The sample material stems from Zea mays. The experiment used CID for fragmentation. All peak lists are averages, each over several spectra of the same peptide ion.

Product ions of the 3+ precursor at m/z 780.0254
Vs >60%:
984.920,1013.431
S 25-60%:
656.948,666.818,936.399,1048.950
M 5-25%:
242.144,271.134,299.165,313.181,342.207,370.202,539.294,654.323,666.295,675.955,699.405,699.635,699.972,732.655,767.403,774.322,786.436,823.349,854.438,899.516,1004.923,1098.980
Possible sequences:
  AAVAGPPEVDEDDSMSIDNLHR (prob. 90%)
Intensity explained: 72%; Bond coverage: 10 of 21
Peak assignments: b3 at 242.144, internal-AVAG at 299.165, b4 at 313.181, a5 at 342.207, b5 at 370.202, y4 at 539.294, y5 at 654.323, y19^3 at 699.635, y19^3 isotope at 699.972, y20^3 at 732.655, y6 at 767.403, y14^2 at 823.349, y7 at 854.438, y16^2 at 936.399, y17^2 at 984.920, y18-17^2 at 1004.923, y18^2 at 1013.431, y19^2 at 1048.950